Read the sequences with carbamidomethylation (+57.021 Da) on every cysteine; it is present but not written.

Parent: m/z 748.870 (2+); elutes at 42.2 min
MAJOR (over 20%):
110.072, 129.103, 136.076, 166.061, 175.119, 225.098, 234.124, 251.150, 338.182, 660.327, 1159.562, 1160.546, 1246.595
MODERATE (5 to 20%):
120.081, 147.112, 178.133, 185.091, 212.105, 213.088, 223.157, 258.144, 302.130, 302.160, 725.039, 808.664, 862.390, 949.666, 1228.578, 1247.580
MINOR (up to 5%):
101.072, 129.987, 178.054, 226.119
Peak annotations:
ion	m/z
b(2)	251.15
y(10)	1159.56
y(11)	1246.60
imm. H	110.07
y(1)	175.12
b(3)	338.18
y(5)	660.33
HS internal	225.10
y(11)-H2O	1228.58
y(7)	862.39
a(2)	223.16
SP internal	185.09
Best candidate: LHSPSLSDEENLR (90%)
Mods: none
Theoretical neutral mass: 1495.7267 Da
Explained intensity: 65%
Cleavages seen: 5 of 12
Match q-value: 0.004
Protein match: 6-pyruvoyl tetrahydrobiopterin synthase (Pts, Q9R1Z7)
Location: 25-37
Protein's organism: Mus musculus

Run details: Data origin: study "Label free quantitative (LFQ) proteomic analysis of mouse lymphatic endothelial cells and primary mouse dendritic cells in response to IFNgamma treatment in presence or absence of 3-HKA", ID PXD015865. The analysed material came from Mus musculus. Sample details: extract: total cell lysate, 1D gel bands. Cleaved with trypsin. MS/MS acquired on Q Exactive.